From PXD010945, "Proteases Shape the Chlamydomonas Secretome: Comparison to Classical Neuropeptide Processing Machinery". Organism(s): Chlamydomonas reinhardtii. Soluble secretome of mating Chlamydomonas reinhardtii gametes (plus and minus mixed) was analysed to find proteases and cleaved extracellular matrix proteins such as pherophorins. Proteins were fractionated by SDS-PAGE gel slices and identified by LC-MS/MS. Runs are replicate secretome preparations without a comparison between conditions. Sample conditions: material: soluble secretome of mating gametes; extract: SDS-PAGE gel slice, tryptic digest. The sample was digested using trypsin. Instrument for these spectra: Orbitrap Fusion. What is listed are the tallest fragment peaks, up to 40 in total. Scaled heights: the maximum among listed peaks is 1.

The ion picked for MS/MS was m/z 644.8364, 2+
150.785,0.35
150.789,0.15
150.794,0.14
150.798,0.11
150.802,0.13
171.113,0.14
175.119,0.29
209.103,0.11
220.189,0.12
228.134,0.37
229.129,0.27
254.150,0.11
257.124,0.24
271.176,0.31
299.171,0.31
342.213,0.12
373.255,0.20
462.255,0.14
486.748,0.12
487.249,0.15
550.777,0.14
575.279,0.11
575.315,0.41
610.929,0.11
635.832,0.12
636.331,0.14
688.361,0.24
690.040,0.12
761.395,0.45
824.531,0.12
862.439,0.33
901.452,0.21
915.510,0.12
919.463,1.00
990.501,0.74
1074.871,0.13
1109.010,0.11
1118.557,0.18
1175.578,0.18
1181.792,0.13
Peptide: LGGAAGTWSDVVR 0.99
Modifications: none
Theoretical neutral mass: 1287.6571 Da
Precursor mass error: +0.9 ppm
Bonds covered: 10 of 12
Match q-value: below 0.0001
Observed mass: 1287.658 Da
Stretches of unproven order: S9-D10
Ion assignments:
150.785,0.35 ?
150.789,0.15 ?
150.794,0.14 ?
150.798,0.11 ?
150.802,0.13 ?
171.113,0.14 b2
175.119,0.29 y1
209.103,0.11 ?
220.189,0.12 ?
228.134,0.37 b3
229.129,0.27 ?
254.150,0.11 ?
257.124,0.24 internal GGAA
271.176,0.31 a4
299.171,0.31 b4
342.213,0.12 ?
373.255,0.20 y3
462.255,0.14 ?
486.748,0.12 y9-18^2
487.249,0.15 ?
550.777,0.14 y11-18^2
575.279,0.11 ?
575.315,0.41 y5
610.929,0.11 ?
635.832,0.12 precursor-18^2
636.331,0.14 precursor-18^2 M+1
688.361,0.24 ?
690.040,0.12 ?
761.395,0.45 y6
824.531,0.12 ?
862.439,0.33 y7
901.452,0.21 y8-18
915.510,0.12 ?
919.463,1.00 y8
990.501,0.74 y9
1074.871,0.13 ?
1109.010,0.11 ?
1118.557,0.18 y11
1175.578,0.18 y12
1181.792,0.13 ?